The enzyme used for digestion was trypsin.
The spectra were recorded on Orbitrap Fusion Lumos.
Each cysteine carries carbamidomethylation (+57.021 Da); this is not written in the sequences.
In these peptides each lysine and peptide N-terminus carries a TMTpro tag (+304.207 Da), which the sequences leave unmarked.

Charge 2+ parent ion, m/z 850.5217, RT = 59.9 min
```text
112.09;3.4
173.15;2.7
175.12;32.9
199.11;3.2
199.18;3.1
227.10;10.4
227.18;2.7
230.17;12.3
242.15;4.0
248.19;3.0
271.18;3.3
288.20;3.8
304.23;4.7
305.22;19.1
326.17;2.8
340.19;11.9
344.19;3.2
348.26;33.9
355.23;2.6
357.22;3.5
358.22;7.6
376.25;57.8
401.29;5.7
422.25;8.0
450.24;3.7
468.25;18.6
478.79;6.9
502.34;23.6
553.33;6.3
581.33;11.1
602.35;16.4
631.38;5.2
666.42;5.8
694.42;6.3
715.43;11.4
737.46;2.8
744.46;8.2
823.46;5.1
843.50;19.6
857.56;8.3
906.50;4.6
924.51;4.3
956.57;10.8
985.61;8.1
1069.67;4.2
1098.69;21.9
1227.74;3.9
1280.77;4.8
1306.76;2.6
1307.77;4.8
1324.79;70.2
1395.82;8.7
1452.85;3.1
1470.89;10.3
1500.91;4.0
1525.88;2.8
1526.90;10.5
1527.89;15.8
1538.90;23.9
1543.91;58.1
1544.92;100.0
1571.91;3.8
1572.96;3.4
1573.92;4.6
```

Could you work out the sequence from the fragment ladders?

Precursor at m/z 850.5217 and 2+, hence neutral mass 1699.029 Da.

y fragments, read from the C-terminus, starting with one water and one proton (19.018):
y1 175.12: +156.10 = R
y2 288.20: +113.08 = L/I
y3 401.29: +113.09 = L/I
y4 502.34: +101.05 = T
y5 631.38: +129.04 = E
y6 744.46: +113.08 = L/I
y7 857.56: +113.10 = L/I
y8 985.61: +128.05 = Q
y9 1098.69: +113.08 = L/I
y10 1227.74: +129.05 = E
y11 1324.79: +97.05 = P
End of the y ladder to MH+: 375.25 = A with the terminal +304.21

Reading from the N-terminal end, the b series starts at a proton (1.007):
b1 376.25: +375.24 = A with the terminal +304.21
b3 602.35: +226.10 = a gap (could be E + P, in either order)
b4 715.43: +113.08 = L/I
b5 843.50: +128.07 = Q
b6 956.57: +113.07 = L/I
b7 1069.67: +113.10 = L/I

Peptide: APELQLLETLLR | calculated mass: 1699.020 Da. The steps do not tell L from I, so the letters chosen there are not shown by the ladders.

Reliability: 0.99
Peak labels: 112.09 -> imm R-NH3; 175.12 -> y(1); 199.11 -> int(PE-CO); 199.18 -> int(LL-CO); 227.10 -> int(PE); 227.18 -> int(LL); 242.15 -> int(LQ); 271.18 -> y(2)-NH3; 288.20 -> y(2); 305.22 -> whole tag; 326.17 -> int(LET-H2O); 340.19 -> int(PEL); 344.19 -> int(LET); 348.26 -> a(1); 376.25 -> b(1); 401.29 -> y(3); 468.25 -> int(PELQ); 502.34 -> y(4); 581.33 -> int(PELQL); 602.35 -> b(3); 631.38 -> y(5); 694.42 -> int(PELQLL); 715.43 -> b(4); 744.46 -> y(6); 843.50 -> b(5); 857.56 -> y(7); 956.57 -> b(6); 985.61 -> y(8); 1069.67 -> b(7); 1098.69 -> y(9); 1227.74 -> y(10); 1306.76 -> y(11)-H2O; 1307.77 -> y(11)-NH3; 1324.79 -> y(11); 1395.82 -> b(10)-NH3